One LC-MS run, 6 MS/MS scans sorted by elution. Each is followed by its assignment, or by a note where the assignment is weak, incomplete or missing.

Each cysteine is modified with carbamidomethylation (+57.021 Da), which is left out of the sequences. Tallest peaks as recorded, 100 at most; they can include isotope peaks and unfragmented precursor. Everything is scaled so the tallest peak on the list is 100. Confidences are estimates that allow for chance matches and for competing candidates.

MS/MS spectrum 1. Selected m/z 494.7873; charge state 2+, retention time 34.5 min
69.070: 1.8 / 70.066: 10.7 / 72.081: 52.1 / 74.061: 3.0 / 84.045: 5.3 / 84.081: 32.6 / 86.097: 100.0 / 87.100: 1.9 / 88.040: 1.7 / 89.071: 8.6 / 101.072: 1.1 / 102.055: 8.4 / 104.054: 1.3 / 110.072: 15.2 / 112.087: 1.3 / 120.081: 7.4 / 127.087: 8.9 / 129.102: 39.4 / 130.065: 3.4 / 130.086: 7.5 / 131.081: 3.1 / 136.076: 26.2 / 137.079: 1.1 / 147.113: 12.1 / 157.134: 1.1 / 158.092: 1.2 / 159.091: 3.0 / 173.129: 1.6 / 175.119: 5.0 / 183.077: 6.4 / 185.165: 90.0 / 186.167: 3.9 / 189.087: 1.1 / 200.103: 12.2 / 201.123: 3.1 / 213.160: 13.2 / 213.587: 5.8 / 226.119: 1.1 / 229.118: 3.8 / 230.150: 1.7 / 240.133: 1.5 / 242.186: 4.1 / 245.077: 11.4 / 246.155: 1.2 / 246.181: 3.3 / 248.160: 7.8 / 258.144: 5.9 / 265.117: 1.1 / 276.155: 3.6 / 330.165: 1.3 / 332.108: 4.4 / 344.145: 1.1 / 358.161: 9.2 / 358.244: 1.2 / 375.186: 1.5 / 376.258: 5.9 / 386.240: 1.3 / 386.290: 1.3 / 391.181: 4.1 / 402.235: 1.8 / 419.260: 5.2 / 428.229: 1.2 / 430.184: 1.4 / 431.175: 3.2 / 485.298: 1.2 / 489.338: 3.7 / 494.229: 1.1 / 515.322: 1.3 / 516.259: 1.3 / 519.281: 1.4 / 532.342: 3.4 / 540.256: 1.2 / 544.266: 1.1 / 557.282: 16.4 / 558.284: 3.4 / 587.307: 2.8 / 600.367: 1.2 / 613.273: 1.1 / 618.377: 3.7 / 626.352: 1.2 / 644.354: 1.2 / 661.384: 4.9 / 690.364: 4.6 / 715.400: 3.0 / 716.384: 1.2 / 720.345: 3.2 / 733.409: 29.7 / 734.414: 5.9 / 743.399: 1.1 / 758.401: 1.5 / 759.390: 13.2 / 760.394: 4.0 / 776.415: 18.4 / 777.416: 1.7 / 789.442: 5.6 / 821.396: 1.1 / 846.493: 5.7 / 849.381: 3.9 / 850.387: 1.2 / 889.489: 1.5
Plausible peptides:
- VIDELK(+43.01)TK - strong, 85%
- none of these - very weak, 15%
Mass error: -0.0 ppm
Precursor neutral mass: 987.560 Da
Order not shown by the fragments: none
Annotation:
mz,ion
72.081,Imm-V
74.061,Imm-T
84.045,Imm-E-18
84.081,Imm-K-17
86.097,Imm-L/I
87.100,Imm-L/I iso1
88.040,Imm-D
102.055,Imm-E
129.102,y1-18
130.086,y1-17
147.113,y1
185.165,a2
186.167,a2 iso1
201.123,internal-ID-28
213.160,b2
229.118,internal-ID
230.150,y2-18
245.077,internal-DE
248.160,y2
358.161,internal-IDE
386.240,internal-LK(+43.01)T
402.235,y3-17
419.260,y3
515.322,y4-17
532.342,y4
644.354,y5-17
661.384,y5
758.401,y6-18
759.390,y6-17
760.394,y6-17 iso1
776.415,y6
777.416,y6 iso1
889.489,y7

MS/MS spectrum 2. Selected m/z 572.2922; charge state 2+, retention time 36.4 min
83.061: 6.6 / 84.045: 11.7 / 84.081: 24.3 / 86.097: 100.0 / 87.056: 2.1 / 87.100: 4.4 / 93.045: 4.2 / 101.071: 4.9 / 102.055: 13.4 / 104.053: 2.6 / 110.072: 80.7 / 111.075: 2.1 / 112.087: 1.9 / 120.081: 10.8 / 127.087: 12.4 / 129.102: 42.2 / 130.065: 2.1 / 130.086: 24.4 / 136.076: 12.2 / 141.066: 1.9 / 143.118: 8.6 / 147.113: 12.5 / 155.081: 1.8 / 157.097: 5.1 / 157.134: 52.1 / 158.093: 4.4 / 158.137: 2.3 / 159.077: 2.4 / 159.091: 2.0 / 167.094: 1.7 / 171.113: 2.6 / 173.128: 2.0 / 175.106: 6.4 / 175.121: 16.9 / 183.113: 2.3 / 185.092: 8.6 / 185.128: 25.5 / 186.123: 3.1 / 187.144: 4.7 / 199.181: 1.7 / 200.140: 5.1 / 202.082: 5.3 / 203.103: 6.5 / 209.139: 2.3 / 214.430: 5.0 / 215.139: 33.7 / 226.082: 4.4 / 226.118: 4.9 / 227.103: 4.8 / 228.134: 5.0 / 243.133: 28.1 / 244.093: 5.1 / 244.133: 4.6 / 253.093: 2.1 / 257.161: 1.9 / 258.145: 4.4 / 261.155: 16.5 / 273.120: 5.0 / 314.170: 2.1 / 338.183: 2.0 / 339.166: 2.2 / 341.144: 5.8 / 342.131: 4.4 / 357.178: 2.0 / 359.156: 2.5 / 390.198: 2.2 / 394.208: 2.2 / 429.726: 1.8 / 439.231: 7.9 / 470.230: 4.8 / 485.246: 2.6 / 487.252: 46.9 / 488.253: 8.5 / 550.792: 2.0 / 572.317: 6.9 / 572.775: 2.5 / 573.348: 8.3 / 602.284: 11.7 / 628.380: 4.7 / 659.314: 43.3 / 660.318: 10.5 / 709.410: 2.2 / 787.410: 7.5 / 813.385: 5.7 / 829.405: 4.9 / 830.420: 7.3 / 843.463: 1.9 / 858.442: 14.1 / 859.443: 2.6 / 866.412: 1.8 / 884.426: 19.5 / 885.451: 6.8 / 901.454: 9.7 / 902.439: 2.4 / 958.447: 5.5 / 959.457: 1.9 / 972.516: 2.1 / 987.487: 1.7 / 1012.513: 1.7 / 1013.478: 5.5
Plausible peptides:
- LEAK(+43.01)GYTYR - very weak, 35%
- (+43.01)-LEAKGYTYR - very weak, 35%
- ALENIDPENK selected as M+1 - very weak, 5%
- none of these - very weak, 25%
Precursor neutral mass: 1142.570 Da
Annotation under the best match:
mz,ion
84.045,Imm-E-18
86.097,Imm-L/I
87.100,Imm-L/I iso1
102.055,Imm-E
112.087,Imm-R-17
136.076,Imm-Y
158.093,y1-17
175.121,y1
215.139,a2
243.133,b2
314.170,b3
338.183,y2
439.231,y3
485.246,b8^2
602.284,y4
659.314,y5
660.318,y5 iso1
813.385,y6-17
830.420,y6
884.426,y7-17
901.454,y7
1013.478,y8-17

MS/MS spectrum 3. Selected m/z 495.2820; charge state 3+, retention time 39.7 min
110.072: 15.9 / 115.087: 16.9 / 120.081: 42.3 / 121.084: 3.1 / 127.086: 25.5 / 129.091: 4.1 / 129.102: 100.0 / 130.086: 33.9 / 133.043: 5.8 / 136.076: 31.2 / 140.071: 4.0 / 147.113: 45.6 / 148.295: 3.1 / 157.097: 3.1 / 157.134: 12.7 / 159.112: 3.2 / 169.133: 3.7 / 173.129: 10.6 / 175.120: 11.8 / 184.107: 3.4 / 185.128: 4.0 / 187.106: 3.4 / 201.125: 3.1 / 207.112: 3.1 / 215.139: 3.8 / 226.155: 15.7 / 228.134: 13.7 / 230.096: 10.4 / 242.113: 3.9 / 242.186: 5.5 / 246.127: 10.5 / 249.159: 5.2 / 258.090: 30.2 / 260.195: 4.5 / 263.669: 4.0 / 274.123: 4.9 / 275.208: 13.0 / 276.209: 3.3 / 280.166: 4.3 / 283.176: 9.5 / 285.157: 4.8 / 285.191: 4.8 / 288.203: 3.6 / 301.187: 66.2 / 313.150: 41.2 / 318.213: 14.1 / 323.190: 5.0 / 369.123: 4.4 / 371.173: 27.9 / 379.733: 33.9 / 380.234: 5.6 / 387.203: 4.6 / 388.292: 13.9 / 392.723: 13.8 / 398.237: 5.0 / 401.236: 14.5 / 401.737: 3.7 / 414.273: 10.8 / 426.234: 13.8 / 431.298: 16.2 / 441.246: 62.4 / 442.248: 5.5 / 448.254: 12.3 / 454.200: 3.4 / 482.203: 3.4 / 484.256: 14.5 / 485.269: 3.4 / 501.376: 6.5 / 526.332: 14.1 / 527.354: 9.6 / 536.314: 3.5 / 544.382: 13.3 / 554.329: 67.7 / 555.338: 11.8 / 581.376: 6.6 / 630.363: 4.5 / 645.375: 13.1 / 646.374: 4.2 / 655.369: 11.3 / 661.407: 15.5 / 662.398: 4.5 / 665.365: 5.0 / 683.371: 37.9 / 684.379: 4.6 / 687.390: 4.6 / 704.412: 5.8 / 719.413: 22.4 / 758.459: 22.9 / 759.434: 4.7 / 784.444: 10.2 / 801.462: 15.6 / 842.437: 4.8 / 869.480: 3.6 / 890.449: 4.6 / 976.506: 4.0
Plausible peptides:
- KPSGAIEPCILK(+43.01)K - strong, 90%
Mass error: +0.9 ppm
Precursor neutral mass: 1482.824 Da
Order not shown by the fragments: K1-P2, G4-A5
Annotation:
mz,ion
129.102,y1-18
130.086,y1-17
133.043,Imm-C(cam)
147.113,y1
157.097,b3^2
226.155,b2
242.113,internal-PSG
285.191,a3
301.187,y2-17
313.150,internal-PSGA
318.213,y2
371.173,internal-PCI
387.203,internal-CIL
392.723,y6-17^2
401.236,y6^2
401.737,y6^2 iso1
414.273,y3-17
426.234,internal-PSGAI
431.298,y3
441.246,b5
442.248,b5 iso1
484.256,internal-PCIL
526.332,a6
527.354,y4-17
536.314,b6-18
544.382,y4
554.329,b6
665.365,b7-18
683.371,b7
684.379,b7 iso1
687.390,y5-17
704.412,y5
784.444,y6-17
801.462,y6

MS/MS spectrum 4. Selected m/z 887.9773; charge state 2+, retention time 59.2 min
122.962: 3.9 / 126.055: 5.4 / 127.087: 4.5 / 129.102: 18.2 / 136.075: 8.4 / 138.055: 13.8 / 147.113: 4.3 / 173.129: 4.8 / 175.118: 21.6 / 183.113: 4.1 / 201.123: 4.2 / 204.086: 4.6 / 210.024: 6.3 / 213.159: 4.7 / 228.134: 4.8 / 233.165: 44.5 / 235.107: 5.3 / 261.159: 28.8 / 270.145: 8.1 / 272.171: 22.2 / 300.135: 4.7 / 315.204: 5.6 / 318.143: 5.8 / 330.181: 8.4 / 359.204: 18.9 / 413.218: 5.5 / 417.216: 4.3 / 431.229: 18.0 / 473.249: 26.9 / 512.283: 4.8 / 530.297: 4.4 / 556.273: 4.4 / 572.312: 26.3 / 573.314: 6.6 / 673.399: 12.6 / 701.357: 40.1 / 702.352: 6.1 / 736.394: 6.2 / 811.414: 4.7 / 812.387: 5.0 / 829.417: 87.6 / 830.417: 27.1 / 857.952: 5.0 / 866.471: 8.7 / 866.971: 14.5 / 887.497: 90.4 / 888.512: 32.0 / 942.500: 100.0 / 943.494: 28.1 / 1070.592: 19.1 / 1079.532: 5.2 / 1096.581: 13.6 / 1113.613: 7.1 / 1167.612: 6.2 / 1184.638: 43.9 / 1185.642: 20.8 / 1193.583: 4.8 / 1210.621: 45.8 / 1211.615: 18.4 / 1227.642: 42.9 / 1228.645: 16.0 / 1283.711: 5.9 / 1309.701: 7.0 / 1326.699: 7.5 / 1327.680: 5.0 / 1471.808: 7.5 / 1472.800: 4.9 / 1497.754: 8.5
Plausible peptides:
- LFSTVNK(+43.01)IQEVNSPR - strong, 90%
Mass error: +1.5 ppm
Precursor neutral mass: 1773.940 Da
Order not shown by the fragments: L1-F2, S3-T4
Annotation:
mz,ion
173.129,internal-TV-28
175.118,y1
183.113,internal-TV-18
201.123,internal-TV
233.165,a2
235.107,internal-FS
261.159,b2
272.171,y2
330.181,b3-18
359.204,y3
431.229,b4-18
473.249,y4
530.297,b5-18
572.312,y5
573.314,y5 iso1
701.357,y6
811.414,y7-18
812.387,y7-17
829.417,y7
830.417,y7 iso1
942.500,y8
1096.581,y9-17
1113.613,y9
1210.621,y10-17
1211.615,y10-17 iso1
1227.642,y10
1228.645,y10 iso1
1309.701,y11-17
1326.699,y11
1497.754,y13-17

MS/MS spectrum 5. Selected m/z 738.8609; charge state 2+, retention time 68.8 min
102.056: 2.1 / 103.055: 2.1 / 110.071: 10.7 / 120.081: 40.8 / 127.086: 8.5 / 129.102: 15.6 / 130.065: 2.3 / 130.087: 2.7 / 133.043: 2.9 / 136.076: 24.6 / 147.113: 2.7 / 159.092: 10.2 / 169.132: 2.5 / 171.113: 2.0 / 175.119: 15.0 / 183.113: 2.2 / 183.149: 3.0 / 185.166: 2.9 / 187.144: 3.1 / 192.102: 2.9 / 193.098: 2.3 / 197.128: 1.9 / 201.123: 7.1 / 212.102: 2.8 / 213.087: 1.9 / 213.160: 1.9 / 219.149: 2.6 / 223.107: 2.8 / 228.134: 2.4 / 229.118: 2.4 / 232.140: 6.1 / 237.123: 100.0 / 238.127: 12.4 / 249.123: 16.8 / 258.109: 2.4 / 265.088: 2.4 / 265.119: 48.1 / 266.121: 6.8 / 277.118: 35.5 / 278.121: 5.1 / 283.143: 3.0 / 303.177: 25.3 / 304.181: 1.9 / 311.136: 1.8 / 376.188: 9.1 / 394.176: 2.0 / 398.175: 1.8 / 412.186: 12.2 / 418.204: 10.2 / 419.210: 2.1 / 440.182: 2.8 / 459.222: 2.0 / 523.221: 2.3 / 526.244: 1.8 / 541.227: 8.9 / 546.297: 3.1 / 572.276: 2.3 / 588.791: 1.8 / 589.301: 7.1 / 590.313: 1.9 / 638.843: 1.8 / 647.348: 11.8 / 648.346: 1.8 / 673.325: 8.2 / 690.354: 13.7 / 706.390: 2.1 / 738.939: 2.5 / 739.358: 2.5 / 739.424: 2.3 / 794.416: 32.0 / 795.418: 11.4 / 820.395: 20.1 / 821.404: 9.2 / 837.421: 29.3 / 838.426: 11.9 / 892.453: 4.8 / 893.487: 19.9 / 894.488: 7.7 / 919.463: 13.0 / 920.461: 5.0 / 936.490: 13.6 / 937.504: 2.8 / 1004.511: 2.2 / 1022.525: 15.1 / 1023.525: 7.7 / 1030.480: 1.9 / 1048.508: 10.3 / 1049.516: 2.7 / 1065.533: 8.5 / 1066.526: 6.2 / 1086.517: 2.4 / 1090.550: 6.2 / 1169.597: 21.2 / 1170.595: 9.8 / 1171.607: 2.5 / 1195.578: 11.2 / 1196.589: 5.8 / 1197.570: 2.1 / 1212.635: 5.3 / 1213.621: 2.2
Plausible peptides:
- TYFEVFTK(+43.01)DAGR - strong, 90%
Mass error: +1.9 ppm
Precursor neutral mass: 1475.707 Da
Order not shown by the fragments: T1-Y2
Annotation:
mz,ion
102.056,Imm-E
120.081,Imm-F
136.076,Imm-Y
175.119,y1
201.123,internal-EV-28
229.118,internal-EV
232.140,y2
237.123,a2
238.127,a2 iso1
249.123,internal-FT
265.119,b2
266.121,b2 iso1
277.118,internal-FE
278.121,internal-FE iso1
303.177,y3
304.181,y3 iso1
376.188,internal-FEV
394.176,b3-18
412.186,b3
418.204,y4
419.210,y4 iso1
440.182,internal-YFE
459.222,internal-TK(+43.01)DA
523.221,b4-18
541.227,b4
572.276,y5-17
589.301,y5
673.325,y6-17
690.354,y6
820.395,y7-17
821.404,y7-17 iso1
837.421,y7
838.426,y7 iso1
919.463,y8-17
920.461,y8-17 iso1
936.490,y8
1048.508,y9-17
1049.516,y9-17 iso1
1065.533,y9
1195.578,y10-17
1196.589,y10-17 iso1

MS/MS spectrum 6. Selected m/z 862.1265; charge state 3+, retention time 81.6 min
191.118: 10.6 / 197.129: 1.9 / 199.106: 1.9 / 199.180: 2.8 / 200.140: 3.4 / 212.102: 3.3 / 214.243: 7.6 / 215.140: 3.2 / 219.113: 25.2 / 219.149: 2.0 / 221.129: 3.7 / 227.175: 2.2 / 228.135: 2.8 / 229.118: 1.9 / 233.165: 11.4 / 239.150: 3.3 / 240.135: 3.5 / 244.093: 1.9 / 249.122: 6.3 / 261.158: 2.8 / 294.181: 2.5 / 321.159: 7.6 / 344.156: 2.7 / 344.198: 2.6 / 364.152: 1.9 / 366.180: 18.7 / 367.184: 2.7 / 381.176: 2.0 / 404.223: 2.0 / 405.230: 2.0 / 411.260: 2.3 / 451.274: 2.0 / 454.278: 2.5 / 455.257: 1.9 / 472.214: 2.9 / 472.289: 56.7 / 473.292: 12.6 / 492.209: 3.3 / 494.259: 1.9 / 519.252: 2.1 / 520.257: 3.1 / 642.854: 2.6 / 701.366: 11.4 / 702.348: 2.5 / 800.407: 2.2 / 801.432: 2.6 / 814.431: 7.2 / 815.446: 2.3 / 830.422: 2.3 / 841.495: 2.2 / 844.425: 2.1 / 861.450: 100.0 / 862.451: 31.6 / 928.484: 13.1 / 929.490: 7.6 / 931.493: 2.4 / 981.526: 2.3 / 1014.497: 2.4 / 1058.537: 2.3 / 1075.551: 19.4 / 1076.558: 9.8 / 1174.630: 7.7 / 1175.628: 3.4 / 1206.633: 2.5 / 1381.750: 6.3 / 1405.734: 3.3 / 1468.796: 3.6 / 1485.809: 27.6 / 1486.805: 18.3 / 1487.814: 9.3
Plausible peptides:
- FAFITFDQKPTIVFNLNDPTVR selected as M+1 - strong, 90%
Precursor neutral mass: 2583.358 Da (M+1 peak)
Order not shown by the fragments: F1-A2, I4-K9, P10-I12, N17-D18, P19-R22
Annotation:
mz,ion
191.118,a2
197.129,internal-IT-18
199.106,internal-PT
215.140,internal-IT
219.113,b2
221.129,internal-TF-28
228.135,y4-17^2
233.165,internal-FI-28
244.093,internal-DQ
249.122,internal-TF
261.158,internal-FI
364.152,internal-TFD
366.180,b3
367.184,b3 iso1
411.260,internal-PTIV
454.278,y4-18
455.257,y4-17
472.289,y4
473.292,y4 iso1
492.209,internal-TFDQ
701.366,y6
814.431,y7
928.484,y8
929.490,y8 iso1
1058.537,y9-17
1075.551,y9
1076.558,y9 iso1
1174.630,y10
1175.628,y10 iso1
1468.796,y13-17
1485.809,y13
1486.805,y13 iso1
1487.814,y13 iso2

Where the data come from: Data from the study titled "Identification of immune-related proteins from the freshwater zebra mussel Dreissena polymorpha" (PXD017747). organism=Dreissena polymorpha. The proteins underwent trypsin digestion. Acquisition instrument: Q Exactive HF.